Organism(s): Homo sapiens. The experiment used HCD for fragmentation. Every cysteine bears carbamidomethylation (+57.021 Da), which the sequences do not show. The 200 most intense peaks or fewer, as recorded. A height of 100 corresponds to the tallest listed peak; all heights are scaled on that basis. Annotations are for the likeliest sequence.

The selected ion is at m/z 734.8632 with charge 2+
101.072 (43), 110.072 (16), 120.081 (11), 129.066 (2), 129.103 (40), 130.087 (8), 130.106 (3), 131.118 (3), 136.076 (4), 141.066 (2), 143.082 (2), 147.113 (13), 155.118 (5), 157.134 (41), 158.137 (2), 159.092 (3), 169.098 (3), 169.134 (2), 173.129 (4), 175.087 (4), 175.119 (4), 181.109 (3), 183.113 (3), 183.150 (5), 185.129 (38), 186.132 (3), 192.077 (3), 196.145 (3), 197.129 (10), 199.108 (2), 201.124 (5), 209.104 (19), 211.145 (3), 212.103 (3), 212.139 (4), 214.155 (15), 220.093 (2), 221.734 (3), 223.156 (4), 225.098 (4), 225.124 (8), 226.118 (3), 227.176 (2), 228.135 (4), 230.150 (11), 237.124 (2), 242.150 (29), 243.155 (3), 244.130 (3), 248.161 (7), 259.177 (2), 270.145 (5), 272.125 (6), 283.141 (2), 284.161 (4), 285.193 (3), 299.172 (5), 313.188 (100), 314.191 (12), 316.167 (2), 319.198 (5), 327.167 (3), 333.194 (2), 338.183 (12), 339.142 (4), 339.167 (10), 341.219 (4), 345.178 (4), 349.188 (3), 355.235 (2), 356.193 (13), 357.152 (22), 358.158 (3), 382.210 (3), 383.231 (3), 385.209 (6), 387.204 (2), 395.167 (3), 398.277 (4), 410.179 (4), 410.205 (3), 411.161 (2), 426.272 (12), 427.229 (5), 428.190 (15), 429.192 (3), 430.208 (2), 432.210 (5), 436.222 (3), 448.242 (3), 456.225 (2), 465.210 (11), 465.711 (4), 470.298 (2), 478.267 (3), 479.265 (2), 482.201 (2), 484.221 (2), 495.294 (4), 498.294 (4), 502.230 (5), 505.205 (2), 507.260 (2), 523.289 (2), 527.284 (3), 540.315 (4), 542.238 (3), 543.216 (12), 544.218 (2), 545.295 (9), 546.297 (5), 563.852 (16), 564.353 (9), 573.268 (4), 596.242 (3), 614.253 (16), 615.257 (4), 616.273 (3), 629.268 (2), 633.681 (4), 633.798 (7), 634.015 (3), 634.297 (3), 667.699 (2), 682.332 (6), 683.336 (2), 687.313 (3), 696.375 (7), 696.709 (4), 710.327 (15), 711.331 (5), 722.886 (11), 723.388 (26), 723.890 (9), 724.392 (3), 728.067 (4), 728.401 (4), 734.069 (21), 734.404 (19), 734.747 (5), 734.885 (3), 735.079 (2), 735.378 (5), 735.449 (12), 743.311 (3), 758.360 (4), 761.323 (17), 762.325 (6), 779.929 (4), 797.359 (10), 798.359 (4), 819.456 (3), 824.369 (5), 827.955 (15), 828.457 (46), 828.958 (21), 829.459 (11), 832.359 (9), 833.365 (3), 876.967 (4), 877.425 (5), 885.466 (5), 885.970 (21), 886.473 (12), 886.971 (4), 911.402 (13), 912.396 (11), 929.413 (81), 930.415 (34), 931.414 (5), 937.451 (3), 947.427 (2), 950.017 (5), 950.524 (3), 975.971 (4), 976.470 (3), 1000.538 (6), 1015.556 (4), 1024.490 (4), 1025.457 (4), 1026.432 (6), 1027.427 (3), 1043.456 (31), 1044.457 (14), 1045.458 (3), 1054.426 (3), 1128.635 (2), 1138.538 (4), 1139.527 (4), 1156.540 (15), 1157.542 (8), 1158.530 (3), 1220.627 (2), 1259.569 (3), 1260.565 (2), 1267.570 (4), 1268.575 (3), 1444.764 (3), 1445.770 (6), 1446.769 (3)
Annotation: 220.093 y2, 357.152 y3, 428.190 y4, 543.216 y5, 614.253 y6, 761.323 y7, 832.359 y8, 929.413 y9, 465.210 y9²⁺, 1043.456 y10, 1156.540 y11, 185.129 b2, 313.188 b3, 426.272 b4, 540.315 b5, 339.142 y3-H2O, 410.179 y4-H2O, 411.161 y4-NH3, 596.242 y6-H2O, 743.311 y7-H2O, 911.402 y9-H2O, 1026.432 y10-NH3, 1138.538 y11-H2O, 1267.570 y12-NH3, 633.798 y12-H2O²⁺, 523.289 b5-NH3, 157.134 a2, 285.193 a3, 398.277 a4, 169.098 internal PA, 181.109 internal AH-CO, 209.104 internal AH, 212.103 internal NP, 214.155 internal IQ-CO, 225.098 internal HS, 228.135 internal IN, 242.150 internal IQ, 283.141 internal NPA, 316.167 internal PAF, 355.235 internal IQI, 356.193 internal QIN, 387.204 internal PAFA, 395.167 internal ADAH, 430.208 internal NPAF, 502.230 internal PAFAD, 573.268 internal PAFADA, 101.072 Imm-Q, 110.072 Imm-H, 120.081 Imm-F, 158.137 a2 isotope, 186.132 b2 isotope, 243.155 internal IQ isotope, 314.191 b3 isotope, 358.158 y3 isotope, 429.192 y4 isotope, 465.711 y9²⁺ isotope, 544.218 y5 isotope, 615.257 y6 isotope, 634.297 y12-H2O²⁺ isotope, 762.325 y7 isotope, 833.365 y8 isotope, 930.415 y9 isotope, 931.414 y9 2nd isotope, 1027.427 y10-NH3 isotope, 1044.457 y10 isotope, 1045.458 y10 2nd isotope, 1157.542 y11 isotope, 1268.575 y12-NH3 isotope
Best hit: AIQINPAFADAHSN
Confidence in the match: confident, 99%
Modifications: none
Precursor mass error: +0.8 ppm
Species: Homo sapiens
Stretches of unproven order: A1-I2, S13-N14
Further peaks fit a co-eluting peptide: LSTKDPLPTIASREEIEATK, 3+, precursor 733.73. Ions: 147.113 y1, 201.124 b2, 248.161 y2, 319.198 y3, 448.242 y4, 545.295 b5, 1444.764 y13